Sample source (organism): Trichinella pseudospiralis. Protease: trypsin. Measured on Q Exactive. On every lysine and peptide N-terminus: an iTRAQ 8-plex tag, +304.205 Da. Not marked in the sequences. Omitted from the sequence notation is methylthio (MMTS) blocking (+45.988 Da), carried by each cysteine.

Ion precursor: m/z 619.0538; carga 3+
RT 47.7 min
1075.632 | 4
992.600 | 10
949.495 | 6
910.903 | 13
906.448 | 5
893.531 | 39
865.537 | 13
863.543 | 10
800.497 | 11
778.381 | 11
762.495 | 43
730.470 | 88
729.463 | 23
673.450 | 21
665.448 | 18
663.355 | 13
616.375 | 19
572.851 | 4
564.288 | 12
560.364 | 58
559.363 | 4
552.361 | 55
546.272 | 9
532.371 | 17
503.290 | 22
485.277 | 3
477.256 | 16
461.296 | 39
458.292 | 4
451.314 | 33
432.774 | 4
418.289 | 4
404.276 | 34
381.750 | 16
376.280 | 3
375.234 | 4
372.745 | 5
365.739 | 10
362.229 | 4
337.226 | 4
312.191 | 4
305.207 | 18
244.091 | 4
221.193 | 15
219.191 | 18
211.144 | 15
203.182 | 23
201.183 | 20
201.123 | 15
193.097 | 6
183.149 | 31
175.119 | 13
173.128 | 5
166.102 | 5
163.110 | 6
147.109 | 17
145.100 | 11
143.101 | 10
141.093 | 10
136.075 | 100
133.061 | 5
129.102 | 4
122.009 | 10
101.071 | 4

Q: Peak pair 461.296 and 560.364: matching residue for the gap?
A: The distance between the peaks is 99.068, which fits the residue mass of valine (V), 99.068.

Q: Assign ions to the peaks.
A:
  136.075 imm. Y
  173.128 VT-CO internal
  183.149 PL-CO internal
  201.123 VT internal
  211.144 PL internal
  305.207 whole tag
  312.191 TPL internal
  372.745 y4-H2O++
  376.280 a1
  381.750 y4++
  404.276 b1
  451.314 y1
  461.296 b2
  532.371 a3
  552.361 y2
  560.364 b3
  665.448 y3
  673.450 b4
  730.470 b5
  762.495 y4
  863.543 y5
  865.537 a6
  893.531 b6
  992.600 b7
  1075.632 b8-H2O

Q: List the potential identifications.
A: VGVIGYVTPLTK 99%

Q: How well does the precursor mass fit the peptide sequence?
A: theoretical_mz=619.0553; error=-2.4 ppm.

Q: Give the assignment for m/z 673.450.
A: m/z 673.450: b4, the first 4 residues (VGVI), charge 1+.

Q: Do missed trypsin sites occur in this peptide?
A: Missed cleavages: none.

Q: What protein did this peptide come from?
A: Snake venom 5'-nucleotidase (T4D_16498, A0A0V1FTI9), residues 166 to 177; the same sequence is also encoded elsewhere (other genes: 3).